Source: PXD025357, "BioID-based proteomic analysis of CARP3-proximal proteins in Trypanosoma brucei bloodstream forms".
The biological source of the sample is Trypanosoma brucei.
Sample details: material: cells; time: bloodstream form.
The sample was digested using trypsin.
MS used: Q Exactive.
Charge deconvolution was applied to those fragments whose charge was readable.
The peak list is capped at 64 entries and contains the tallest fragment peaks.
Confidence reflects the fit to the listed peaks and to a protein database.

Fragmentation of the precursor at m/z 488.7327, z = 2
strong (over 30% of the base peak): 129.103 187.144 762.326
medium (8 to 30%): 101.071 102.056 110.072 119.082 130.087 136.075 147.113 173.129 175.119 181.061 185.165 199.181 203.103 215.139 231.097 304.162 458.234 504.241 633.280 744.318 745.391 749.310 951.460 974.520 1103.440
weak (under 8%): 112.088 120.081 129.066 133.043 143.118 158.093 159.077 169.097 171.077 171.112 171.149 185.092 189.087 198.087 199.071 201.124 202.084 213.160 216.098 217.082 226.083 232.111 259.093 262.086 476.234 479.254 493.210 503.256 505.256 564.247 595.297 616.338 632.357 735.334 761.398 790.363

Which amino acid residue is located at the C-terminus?
R, arginine.

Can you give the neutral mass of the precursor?
975.451 Da, calculated as (m/z − 1.00728) × 2.

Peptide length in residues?
Length: 8 residues.

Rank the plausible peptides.
1) TLEEAEER 99%

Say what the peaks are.
E immonium at 102.056, R-NH3 immonium at 112.088, y1-NH3 at 158.093, y1 at 175.119, a2 at 187.144, b2 at 215.139, y2 at 304.162, y4 at 504.241, y5 at 633.280, y6-H2O at 744.318, y6 at 762.326